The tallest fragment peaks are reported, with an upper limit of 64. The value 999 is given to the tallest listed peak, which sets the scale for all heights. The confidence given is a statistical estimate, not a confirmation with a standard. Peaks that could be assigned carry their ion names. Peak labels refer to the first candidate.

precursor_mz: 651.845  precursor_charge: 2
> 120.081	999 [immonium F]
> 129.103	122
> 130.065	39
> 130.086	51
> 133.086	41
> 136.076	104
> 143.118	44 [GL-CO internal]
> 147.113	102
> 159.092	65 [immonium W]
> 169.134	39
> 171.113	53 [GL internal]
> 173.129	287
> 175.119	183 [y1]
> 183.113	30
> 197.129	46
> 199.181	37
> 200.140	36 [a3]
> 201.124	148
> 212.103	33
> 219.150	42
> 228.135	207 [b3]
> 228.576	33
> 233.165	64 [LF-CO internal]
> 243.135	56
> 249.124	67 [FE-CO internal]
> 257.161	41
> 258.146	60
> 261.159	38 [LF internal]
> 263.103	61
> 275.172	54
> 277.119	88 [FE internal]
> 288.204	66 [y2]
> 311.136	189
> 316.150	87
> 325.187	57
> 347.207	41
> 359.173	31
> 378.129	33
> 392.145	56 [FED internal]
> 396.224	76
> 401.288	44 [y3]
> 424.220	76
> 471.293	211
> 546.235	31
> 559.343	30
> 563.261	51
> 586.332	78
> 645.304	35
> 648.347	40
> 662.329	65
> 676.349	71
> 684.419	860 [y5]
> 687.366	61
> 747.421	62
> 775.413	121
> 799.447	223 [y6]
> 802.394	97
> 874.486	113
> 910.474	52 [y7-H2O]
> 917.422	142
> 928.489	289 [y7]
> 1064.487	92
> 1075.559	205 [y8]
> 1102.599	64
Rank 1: GGLFEDPWLLR
Confidence in the match: 0.99
Also possible: none
Theoretical neutral mass: 1301.6768 Da
Matched intensity: 52%
From protein: Kinesin-like protein KIF26A (KIF26A, Q9ULI4)
Species: Homo sapiens
Observed mass: 1301.675 Da

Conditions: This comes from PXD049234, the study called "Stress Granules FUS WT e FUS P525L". The sample was sourced from Homo sapiens. Experimental condition: material: stress granule immunoprecipitate; genotype: FUS wild type; treatment: anti-GFP pull-down (GFP-G3BP1); stress: sodium arsenite 0.5 mM. The protease here was trypsin. Instrument = Orbitrap Exploris 480; fragmentation = HCD.